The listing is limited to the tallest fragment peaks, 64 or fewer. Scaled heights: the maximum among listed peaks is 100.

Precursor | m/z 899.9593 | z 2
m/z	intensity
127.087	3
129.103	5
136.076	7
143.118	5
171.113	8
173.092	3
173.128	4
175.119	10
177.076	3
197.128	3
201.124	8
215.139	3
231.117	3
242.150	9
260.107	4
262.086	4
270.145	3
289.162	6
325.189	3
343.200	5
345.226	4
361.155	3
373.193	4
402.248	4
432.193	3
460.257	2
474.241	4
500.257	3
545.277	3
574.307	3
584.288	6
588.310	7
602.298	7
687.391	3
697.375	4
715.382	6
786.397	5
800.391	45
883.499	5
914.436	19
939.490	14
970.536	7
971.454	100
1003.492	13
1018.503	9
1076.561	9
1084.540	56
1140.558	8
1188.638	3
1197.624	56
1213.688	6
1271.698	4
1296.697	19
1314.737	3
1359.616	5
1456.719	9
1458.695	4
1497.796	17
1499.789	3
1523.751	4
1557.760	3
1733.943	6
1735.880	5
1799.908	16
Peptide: GIATC(+57.02)VLLGNPDE(+57.02)INR
P(correct): 85%
Molecular formula: C75H127N23O26S
Error: -0.2 ppm
Share of listed intensity explained: 68%
Cleavages seen: 13 of 15
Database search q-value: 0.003
Neutral mass: 1797.904 Da
Order not fixed by the main ion series: G1-I2, P11-D12
Identified fragments: y8+ (971.454), y9+ (1084.540), y10+ (1197.624), y6+ (800.391), y11+ (1296.697), y7+ (914.436), y1+ (175.119), b3+ (242.150), y12+ (1456.719), b2+ (171.113), b6+ (602.298), y4+ (588.310), b6-H2O+ (584.288), b7+ (715.382), y2+ (289.162), a2+ (143.118), b4+ (343.200), int TC(+57.02)VL (474.241), b7-H2O+ (697.375), int C(+57.02)V (260.107), int C(+57.02)VL (373.193), int TC(+57.02) (262.086), y3+ (402.248), y13+ (1557.760), b4-H2O+ (325.189), int TC(+57.02)V (361.155), int ATC(+57.02)V (432.193), int AT (173.092), a7+ (687.391), a6+ (574.307)

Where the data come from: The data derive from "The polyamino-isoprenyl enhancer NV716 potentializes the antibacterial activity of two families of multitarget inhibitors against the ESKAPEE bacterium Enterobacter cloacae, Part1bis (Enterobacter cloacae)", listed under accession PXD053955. The sample derives from Enterobacter cloacae. The sample: strain: ATCC 23355; material: cell lysate; extract: streptavidin enrichment of click-labelled proteins. Digested with trypsin. Acquired on Q Exactive Plus. The peak lists were processed by MaxQuant, which moves fragments of known charge to their 1+ m/z.